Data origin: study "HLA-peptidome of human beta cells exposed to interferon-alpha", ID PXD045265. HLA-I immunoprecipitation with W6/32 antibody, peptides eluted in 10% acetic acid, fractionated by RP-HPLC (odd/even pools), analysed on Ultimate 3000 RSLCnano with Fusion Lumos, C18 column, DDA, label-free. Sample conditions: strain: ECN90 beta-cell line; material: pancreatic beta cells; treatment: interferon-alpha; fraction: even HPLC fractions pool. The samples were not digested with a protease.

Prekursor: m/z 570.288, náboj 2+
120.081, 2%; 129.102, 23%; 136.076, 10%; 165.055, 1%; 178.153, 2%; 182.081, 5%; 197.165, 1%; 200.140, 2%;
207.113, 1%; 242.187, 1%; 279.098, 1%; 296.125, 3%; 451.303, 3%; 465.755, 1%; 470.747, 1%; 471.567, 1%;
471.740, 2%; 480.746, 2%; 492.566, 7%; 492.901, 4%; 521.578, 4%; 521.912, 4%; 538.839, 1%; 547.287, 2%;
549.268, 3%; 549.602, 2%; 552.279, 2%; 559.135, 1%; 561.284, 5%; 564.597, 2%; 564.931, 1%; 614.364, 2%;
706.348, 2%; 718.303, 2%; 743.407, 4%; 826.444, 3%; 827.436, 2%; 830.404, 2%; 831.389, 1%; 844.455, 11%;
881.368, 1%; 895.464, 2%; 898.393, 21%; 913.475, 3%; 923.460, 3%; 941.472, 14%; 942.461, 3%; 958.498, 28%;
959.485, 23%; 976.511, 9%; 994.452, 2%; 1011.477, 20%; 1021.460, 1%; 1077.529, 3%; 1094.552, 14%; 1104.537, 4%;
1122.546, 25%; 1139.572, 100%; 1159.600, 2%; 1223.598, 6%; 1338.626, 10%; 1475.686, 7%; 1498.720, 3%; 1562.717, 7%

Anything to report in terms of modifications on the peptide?
No modification to report.

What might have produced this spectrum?
KLTRDETNY
Reliability: 99%

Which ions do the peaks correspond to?
prec	1139.572
b8	958.498
y7	898.393
y8	1011.477
b8-NH3	941.472
b7	844.455
Imm-Y	136.076
prec-H2O^2	561.284
y1	182.081
b6	743.407
y2	296.125
b7-H2O	826.444
b5	614.364
y8-NH3	994.452
b7-NH3	827.436
b8-H2O^2	470.747
y2-NH3	279.098
y7-NH3	881.368
b2	242.187

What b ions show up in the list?
b2, b5, b6, b7 and b8.